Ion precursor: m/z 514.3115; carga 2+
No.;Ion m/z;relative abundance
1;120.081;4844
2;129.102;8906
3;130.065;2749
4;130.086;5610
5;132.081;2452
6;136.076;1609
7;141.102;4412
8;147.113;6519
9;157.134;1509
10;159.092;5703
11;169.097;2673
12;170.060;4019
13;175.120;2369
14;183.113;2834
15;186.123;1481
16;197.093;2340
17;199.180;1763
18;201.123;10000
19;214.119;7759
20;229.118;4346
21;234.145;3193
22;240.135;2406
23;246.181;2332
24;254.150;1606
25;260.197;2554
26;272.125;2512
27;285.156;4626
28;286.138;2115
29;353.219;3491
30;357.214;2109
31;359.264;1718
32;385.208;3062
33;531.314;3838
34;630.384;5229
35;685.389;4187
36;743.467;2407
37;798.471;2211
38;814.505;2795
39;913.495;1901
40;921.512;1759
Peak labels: 147.113 (y1); 246.181 (y2); 359.264 (y3); 531.314 (y5); 630.384 (y6); 743.467 (y7); 814.505 (y8); 214.119 (b2); 285.156 (b3); 129.102 (y1-H2O); 130.086 (y1-NH3); 197.093 (b2-NH3); 186.123 (a2); 272.125 (int(VGD)); 286.138 (int(GDI)); 385.208 (int(LVGD))
Ranked matches: {"VNALVGDIVK": "high"}
Calculated monoisotopic mass: 1026.6073 Da
Error: +1.1 ppm
Matched intensity: 45%
Bonds covered: 7 of 9
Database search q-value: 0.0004
Precursor neutral mass: 1026.608 Da

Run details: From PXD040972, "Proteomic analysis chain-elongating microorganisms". Recorded for this sample: organism: Clostridium kluyveri-dominated enrichment culture; material: cell pellet; medium: mineral medium. Digestion protease: trypsin. MS2 spectra: HCD, acquired on Q Exactive.